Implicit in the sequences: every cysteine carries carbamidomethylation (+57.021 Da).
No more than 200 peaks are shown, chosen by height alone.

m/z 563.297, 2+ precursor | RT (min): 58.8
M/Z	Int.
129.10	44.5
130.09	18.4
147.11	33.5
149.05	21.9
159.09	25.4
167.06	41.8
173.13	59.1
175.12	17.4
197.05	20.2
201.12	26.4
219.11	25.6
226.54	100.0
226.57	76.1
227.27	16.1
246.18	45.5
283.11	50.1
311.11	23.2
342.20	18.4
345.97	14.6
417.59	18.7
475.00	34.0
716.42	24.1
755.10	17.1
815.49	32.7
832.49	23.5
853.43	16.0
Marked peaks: 147.11 y1, 246.18 y2, 716.42 y6, 815.49 y7, 311.11 b2, 129.10 y1-H2O, 130.09 y1-NH3, 283.11 a2, 342.20 internal VEI
Best match: M[+15.9949]YVEIIDVK
Probability: 99%
PTMs: oxidation on M1 | Calculated mass: 1124.5787 Da | Explained intensity: 34% | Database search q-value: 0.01 | Species: Fervidobacterium gondwanense | Measured neutral mass: 1124.579 Da

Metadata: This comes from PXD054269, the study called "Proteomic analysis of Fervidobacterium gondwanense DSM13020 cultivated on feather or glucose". The analysed material came from Fervidobacterium gondwanense DSM 13020. Sample details: strain: DSM 13020; genome: CP126501. The protease here was trypsin. Acquired on Orbitrap Exploris 480.